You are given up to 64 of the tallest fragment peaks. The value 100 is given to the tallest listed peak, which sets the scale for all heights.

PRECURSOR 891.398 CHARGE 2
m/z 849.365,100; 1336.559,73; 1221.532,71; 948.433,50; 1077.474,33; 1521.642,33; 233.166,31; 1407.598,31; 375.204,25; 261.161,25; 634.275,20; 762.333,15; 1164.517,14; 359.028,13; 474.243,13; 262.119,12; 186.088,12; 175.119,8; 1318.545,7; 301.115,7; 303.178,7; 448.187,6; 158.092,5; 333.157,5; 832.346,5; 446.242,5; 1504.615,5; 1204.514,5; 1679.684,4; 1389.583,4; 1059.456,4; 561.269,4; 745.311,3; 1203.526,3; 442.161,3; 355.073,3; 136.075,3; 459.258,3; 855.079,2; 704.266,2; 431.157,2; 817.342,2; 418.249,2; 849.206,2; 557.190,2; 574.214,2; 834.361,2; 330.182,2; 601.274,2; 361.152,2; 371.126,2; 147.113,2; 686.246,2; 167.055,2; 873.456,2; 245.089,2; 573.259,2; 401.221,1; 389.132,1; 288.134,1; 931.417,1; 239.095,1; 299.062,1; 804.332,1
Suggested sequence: IFNADGSEVSQC[+57.0215]GNGAR
ID confidence: confident
Other contenders: nothing close
Modified residues: carbamidomethylation on C12; Calculated mass: 1780.7799 Da; Explained intensity: 90%; Observed mass: 1780.781 Da
Assigned peaks: 158.092: y1-17 | 175.119: y1 | 186.088: internal-NA | 233.166: a2 | 261.161: b2 | 262.119: internal-FN | 301.115: internal-NAD | 303.178: y3 | 333.157: internal-FNA | 375.204: b3 | 389.132: internal-DGSE | 418.249: a4 | 446.242: b4 | 448.187: internal-FNAD | 474.243: y5 | 561.269: b5 | 634.275: y6 | 745.311: y7-17 | 762.333: y7 | 817.342: b8-17 | 832.346: y8-17 | 834.361: b8 | 849.365: y8 | 948.433: y9 | 1077.474: y10 | 1164.517: y11 | 1203.526: y12-18 | 1204.514: y12-17 | 1221.532: y12 | 1318.545: y13-18 | 1336.559: y13 | 1389.583: y14-18 | 1407.598: y14 | 1504.615: y15-17 | 1521.642: y15

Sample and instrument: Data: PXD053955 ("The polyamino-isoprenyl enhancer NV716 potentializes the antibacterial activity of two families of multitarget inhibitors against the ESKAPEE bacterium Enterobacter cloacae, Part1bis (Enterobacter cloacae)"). organism=Enterobacter cloacae. The protein sample was treated with trypsin for digestion. Acquisition instrument: Q Exactive Plus. These are deconvoluted peaks, so an ion of higher charge, the precursor included, can appear at its 1+ m/z.